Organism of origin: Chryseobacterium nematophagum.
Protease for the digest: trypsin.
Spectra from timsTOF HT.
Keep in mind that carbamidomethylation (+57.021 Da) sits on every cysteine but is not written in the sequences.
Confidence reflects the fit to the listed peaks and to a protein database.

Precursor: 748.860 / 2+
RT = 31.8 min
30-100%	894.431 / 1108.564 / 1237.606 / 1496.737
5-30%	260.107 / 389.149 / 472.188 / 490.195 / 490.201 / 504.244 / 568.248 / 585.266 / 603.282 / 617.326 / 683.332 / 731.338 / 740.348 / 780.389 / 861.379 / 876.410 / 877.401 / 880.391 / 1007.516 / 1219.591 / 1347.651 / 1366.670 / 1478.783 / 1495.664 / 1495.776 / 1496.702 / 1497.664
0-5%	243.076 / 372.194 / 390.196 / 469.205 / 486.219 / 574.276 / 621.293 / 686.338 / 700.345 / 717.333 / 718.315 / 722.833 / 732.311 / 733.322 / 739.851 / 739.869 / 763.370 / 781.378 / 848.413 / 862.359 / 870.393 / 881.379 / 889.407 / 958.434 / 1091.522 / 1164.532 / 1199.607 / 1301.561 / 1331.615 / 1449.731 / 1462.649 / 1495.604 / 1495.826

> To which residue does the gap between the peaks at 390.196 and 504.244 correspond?
The gap is 114.048, which matches asparagine (N), residue mass 114.043.

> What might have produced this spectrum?
MQETLNYINENK (99%)

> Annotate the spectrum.
390.196 y3
504.244 y4
617.326 y5
780.389 y6
894.431 y7
1007.516 y8
1108.564 y9
1237.606 y10
683.332 y11 2+
260.107 b2
389.149 b3
490.195 b4
603.282 b5
717.333 b6
880.391 b7
763.370 y6-NH3
877.401 y7-NH3
1219.591 y10-H2O
1347.651 y11-H2O
243.076 b2-NH3
472.188 b4-H2O
585.266 b5-H2O
739.851 precursor-H2O 2+
740.348 precursor-NH3 2+
1496.702 precursor

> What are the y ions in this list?
y3, y4, y5, y6, y7, y8, y9, y10 and y11.

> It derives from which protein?
Dipeptidase (D1632_11860, A0A3M7L6U5), residues 1 to 12; it is shared, with other genes numbering 1.

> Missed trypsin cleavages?
None.

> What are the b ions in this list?
b2, b3, b4, b5, b6 and b7.